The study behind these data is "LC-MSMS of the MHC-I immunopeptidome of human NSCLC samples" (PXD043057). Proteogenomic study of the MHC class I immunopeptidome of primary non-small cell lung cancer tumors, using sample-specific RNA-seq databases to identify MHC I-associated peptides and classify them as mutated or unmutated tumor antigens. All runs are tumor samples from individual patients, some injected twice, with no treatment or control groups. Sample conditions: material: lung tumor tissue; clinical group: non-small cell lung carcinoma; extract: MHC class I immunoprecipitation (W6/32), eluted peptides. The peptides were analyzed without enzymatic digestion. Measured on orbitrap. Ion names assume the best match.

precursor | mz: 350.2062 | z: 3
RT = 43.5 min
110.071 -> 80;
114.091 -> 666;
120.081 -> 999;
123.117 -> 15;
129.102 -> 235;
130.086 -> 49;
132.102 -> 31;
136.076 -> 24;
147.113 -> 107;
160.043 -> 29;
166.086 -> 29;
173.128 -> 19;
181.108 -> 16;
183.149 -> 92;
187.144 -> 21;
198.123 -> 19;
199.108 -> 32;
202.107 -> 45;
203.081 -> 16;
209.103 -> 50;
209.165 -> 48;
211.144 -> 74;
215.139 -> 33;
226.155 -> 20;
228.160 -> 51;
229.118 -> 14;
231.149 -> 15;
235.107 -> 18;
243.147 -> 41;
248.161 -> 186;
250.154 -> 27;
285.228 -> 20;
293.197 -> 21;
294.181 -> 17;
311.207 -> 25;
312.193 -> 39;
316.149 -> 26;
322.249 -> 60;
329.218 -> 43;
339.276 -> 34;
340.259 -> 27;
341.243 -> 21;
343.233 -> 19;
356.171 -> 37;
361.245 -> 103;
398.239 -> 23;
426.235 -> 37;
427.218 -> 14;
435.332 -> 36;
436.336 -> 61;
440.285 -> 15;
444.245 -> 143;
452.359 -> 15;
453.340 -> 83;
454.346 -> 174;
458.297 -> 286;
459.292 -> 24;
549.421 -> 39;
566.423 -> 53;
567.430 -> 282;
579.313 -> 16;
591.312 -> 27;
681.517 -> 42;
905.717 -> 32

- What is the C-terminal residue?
  Lysine (K).

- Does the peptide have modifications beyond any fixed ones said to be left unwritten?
  Nope.

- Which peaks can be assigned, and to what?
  {"imm F": 120.081, "y1-H2O": 129.102, "y1-NH3": 130.086, "y1": 147.113, "PL-CO internal": 183.149, "LT-CO internal": 187.144, "b2-H2O": 198.123, "b2-NH3": 199.108, "PL internal": 211.144, "LT internal": 215.139, "ID internal": 229.118, "y2": 248.161, "y5-H2O^2": 294.181, "b3-H2O": 311.207, "b3-NH3": 312.193, "SID internal": 316.149, "b3": 329.218, "y3-H2O": 343.233, "y3": 361.245, "b4-H2O": 426.235, "b4-NH3": 427.218, "y4-H2O": 440.285, "b4": 444.245, "y4": 458.297, "b5": 591.312}

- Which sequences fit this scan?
  KSIDFPLTK (prob. 0.99)

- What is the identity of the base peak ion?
  Identity of m/z 120.081: imm F - the immonium ion of phenylalanine.

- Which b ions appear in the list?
  b3, b4 and b5.

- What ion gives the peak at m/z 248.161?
  m/z 248.161 = y2; the last 2 residues (TK), charge 1+.

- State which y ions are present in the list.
  y1, y2, y3 and y4.